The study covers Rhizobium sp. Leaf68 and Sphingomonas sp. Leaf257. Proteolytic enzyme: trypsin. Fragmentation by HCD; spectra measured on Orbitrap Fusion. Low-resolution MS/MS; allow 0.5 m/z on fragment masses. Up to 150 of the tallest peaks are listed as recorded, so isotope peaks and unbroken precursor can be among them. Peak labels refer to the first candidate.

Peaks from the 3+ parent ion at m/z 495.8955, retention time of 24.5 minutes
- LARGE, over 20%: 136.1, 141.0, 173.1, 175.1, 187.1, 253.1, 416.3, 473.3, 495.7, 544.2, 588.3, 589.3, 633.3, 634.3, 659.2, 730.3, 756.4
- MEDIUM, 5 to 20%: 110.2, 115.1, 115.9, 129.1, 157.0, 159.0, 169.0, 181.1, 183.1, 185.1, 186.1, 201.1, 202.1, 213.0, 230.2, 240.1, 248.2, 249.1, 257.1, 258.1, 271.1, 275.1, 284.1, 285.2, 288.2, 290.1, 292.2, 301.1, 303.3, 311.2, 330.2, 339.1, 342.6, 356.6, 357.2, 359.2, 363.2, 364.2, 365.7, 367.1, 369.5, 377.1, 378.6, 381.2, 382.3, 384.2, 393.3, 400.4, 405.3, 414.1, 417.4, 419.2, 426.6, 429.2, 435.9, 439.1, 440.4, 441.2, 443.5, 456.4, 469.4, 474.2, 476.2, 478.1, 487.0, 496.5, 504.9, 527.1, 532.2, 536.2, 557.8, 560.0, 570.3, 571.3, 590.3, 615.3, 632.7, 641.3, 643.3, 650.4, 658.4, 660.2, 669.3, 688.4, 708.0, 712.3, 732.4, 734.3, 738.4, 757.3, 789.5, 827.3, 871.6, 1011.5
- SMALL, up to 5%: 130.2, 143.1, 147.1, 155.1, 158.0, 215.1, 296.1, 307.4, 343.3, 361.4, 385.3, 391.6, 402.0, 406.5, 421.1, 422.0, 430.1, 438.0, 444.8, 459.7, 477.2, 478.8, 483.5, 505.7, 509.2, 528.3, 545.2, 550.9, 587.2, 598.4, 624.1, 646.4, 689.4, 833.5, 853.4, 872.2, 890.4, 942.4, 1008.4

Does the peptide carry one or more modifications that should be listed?
No.

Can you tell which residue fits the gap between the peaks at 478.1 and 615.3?
Gap 137.2: histidine (H), residue mass 137.1.

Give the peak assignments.
ion	m/z
Imm-Y	136.1
a2	159.0
b2-H2O	169.0
y1	175.1
b2	187.1
y2	288.2
y3	359.2
b6++	365.7
y8++	378.6
b7++	414.1
y4	416.3
y4 M+1	417.4
y5	473.3
y5 M+1	474.2
b4	478.1
y10++	504.9
y6-H2O	570.3
y6	588.3
y6 M+1	589.3
b5	615.3
y12++	650.4
y7	659.2
y7 M+1	660.2
b6-H2O	712.3
b6	730.3
y8	756.4
y8 M+1	757.3
b7	827.3
y10	1008.4

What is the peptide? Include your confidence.
ADYQHDPADGGALR (high, 99%)

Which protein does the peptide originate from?
MlaE family lipid ABC transporter permease subunit (N4G62_02720, A0ABU5LLY0, Sphingomonas sanguinis), residues 5 to 18.